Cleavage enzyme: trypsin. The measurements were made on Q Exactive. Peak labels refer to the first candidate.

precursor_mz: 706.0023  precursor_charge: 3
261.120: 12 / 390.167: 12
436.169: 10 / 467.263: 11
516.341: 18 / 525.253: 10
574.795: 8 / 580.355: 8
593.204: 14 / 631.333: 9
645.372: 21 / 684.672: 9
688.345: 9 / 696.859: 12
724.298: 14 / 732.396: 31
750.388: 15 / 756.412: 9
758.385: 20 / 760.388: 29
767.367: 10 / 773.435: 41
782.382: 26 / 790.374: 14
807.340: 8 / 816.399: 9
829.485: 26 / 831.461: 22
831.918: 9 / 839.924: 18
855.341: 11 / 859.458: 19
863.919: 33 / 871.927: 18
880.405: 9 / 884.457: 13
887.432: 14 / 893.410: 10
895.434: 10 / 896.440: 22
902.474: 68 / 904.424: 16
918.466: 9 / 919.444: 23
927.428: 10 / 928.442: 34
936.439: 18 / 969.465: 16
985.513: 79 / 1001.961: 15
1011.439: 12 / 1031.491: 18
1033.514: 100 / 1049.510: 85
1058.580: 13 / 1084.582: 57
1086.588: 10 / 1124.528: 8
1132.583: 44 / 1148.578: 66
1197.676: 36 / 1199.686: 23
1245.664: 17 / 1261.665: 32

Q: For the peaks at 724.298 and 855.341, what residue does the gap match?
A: Taking the difference yields 131.043, in agreement with methionine (M), residue mass 131.040.

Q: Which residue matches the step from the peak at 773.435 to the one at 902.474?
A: Delta = 129.039; match: glutamate (E) (residue mass 129.043).

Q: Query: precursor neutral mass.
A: In daltons, 2114.985, from (m/z − 1.00728) × 3.

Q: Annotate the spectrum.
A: 645.372: y5 | 773.435: y6 +Q | 902.474: y7 +E | 1049.510: y8 +M(ox) | 525.253: y8^2 | 1148.578: y9 +V | 574.795: y9^2 | 1261.665: y10 +L | 631.333: y10^2 | 696.859: y11^2 +M | 782.382: y13^2 +GN | 863.919: y14^2 +Y | 928.442: y15^2 +E | 1001.961: y16^2 +M(ox) | 390.167: b3 +LM(ox)E | 724.298: b6 +YGN | 855.341: b7 +M | 756.412: y6-NH3 | 884.457: y7-H2O | 985.513: y8-CH4SO | 1031.491: y8-H2O | 1084.582: y9-CH4SO | 688.345: y11-NH3^2 | 750.388: y13-CH4SO^2 | 831.918: y14-CH4SO^2 | 896.440: y15-CH4SO^2 | 919.444: y15-H2O^2 | 904.424: b8-CH4SO | 684.672: precursor-CH4SO^3

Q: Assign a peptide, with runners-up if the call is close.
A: LM(ox)EYGNMLVM(ox)EQENVKR
Reliability: almost certain, 99%
Lower-ranked matches: none

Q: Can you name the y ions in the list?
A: y5, y6, y7, y8, y9, y10, y11, y13, y14, y15 and y16.